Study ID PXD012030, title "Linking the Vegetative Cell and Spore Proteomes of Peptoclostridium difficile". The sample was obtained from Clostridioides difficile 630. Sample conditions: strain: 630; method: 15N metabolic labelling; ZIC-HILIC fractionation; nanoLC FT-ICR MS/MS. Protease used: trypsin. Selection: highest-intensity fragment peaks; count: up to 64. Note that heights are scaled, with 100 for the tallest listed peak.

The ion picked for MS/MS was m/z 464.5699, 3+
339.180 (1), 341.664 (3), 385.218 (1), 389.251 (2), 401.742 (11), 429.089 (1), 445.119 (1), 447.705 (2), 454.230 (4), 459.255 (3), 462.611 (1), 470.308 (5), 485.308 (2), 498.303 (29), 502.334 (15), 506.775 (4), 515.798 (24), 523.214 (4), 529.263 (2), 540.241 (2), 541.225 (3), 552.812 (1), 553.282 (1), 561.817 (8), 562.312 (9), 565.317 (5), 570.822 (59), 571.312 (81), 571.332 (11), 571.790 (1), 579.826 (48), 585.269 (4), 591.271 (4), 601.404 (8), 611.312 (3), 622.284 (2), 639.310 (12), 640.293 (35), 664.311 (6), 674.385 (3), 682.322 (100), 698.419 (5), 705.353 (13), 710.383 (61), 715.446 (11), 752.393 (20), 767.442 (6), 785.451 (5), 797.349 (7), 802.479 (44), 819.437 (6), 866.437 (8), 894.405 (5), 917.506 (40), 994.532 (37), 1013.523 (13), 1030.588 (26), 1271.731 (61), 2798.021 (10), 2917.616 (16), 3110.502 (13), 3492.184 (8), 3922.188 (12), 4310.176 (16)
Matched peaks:
y4 454.230
y5 585.269
y6 682.322
y6^2 341.664
y7 797.349
y8 894.405
y8^2 447.705
b3 385.218
b4 498.303
b6 710.383
y6-H2O 664.311
a4 470.308
Putative peptide: REVLPDPMYGSK
Probability correct: 99%
Lower-ranked matches: none
Molecular formula: C61H98N16O19S
Monoisotopic mass: 1390.6915 Da
Precursor mass error: -2.6 ppm
Matched intensity: 24%
Bond coverage: 6 of 11
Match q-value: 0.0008
Precursor neutral mass: 1390.688 Da